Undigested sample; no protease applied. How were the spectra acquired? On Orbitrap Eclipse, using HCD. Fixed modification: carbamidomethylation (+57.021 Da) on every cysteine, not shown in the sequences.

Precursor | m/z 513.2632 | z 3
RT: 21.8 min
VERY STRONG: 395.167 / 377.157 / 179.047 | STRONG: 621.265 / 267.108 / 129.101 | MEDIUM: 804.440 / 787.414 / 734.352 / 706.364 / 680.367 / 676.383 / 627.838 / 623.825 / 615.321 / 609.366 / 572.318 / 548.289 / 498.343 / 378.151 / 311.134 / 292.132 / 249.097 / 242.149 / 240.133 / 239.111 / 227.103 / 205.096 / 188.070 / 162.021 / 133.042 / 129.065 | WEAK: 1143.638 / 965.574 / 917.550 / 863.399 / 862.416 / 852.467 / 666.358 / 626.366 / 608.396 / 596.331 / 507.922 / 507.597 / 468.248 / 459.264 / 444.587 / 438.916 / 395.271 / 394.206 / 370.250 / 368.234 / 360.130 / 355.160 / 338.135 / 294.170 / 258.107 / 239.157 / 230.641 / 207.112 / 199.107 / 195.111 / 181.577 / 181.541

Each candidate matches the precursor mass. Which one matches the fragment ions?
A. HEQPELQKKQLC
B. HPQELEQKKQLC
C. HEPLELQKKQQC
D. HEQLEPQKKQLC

Which one? A, HEQPELQKKQLC.

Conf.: confident, 99%
Marked peaks: 133.042 is imm(C(cam)), 179.047 is y1+, 199.107 is int. PE-CO, 227.103 is int. PE, 239.111 is a2+, 242.149 is int. LQ, 249.097 is b2-H2O+, 258.107 is int. EQ, 267.108 is b2+, 292.132 is y2+, 311.134 is b5++, 355.160 is int. EQP, 377.157 is b3-H2O+, 394.206 is y6-NH3++, 395.167 is b3+, 459.264 is y7++, 468.248 is int. QPEL, 498.343 is int. LQKK, 507.597 is precursor-NH3+++, 548.289 is y4+, 572.318 is y9++, 615.321 is b10-NH3++, 621.265 is b5+, 623.825 is b10++, 627.838 is y10-NH3++, 676.383 is y5+, 680.367 is b11++, 734.352 is b6+, 787.414 is y6-NH3+, 804.440 is y6+, 862.416 is b7+, 1143.638 is y9+